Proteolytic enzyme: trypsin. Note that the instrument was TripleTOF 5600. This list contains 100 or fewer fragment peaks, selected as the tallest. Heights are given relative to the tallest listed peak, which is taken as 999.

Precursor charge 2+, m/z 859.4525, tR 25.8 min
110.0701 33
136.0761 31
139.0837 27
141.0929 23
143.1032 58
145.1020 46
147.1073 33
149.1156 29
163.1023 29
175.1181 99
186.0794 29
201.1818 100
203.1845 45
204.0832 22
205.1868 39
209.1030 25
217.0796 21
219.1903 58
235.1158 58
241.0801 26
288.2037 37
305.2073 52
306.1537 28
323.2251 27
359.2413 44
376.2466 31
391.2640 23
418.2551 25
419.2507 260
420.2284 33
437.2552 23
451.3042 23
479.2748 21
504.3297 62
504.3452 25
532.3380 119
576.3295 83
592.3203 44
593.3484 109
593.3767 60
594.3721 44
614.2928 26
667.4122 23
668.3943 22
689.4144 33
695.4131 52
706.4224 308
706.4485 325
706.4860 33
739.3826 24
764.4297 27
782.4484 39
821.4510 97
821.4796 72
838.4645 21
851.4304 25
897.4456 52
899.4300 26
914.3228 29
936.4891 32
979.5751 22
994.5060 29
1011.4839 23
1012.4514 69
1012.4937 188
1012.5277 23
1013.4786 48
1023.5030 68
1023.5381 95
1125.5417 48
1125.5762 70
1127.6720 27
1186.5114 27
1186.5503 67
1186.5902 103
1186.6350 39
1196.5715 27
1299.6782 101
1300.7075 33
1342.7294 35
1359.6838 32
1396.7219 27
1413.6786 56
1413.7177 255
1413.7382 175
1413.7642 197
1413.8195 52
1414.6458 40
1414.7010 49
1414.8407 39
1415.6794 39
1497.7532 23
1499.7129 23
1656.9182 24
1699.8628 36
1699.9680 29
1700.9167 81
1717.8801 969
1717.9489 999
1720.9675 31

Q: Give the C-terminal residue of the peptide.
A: Arginine, R.

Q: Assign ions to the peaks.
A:
  175.12 y1 +R
  288.20 y2 +L
  359.24 y3 +A
  593.35 y5 +PH
  706.45 y6 +I
  821.45 y7 +D
  936.49 y8 +D
  1023.54 y9 +S
  1186.59 y10 +Y
  1299.68 y11 +L
  419.25 b1 +(itraq8)-N
  532.34 b2 +L
  695.41 b3 +Y
  782.45 b4 +S
  897.45 b5 +D
  1012.49 b6 +D
  1125.58 b7 +I
  1359.68 b9 +PH
  479.27 y4-NH3
  576.33 y5-NH3
  689.41 y6-NH3
  764.43 b4-H2O
  1413.68 b10-NH3
  391.26 a1
  504.35 a2
  667.41 a3
  110.07 immonium H
  136.08 immonium Y

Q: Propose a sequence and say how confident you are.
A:
1. (itraq8)-NLYSDDIPHALR - high

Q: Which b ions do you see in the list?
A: b1, b2, b3, b4, b5, b6, b7 and b9.

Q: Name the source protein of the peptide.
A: Eukaryotic translation initiation factor 3 subunit E (EIF3E, A0ABI7WE55), residues 70 to 81.

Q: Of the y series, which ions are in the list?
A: y1, y2, y3, y5, y6, y7, y8, y9, y10 and y11.

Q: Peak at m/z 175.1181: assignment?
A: The ion y1 gives the peak at m/z 175.1181; it corresponds to the last residue (R), charge 1+.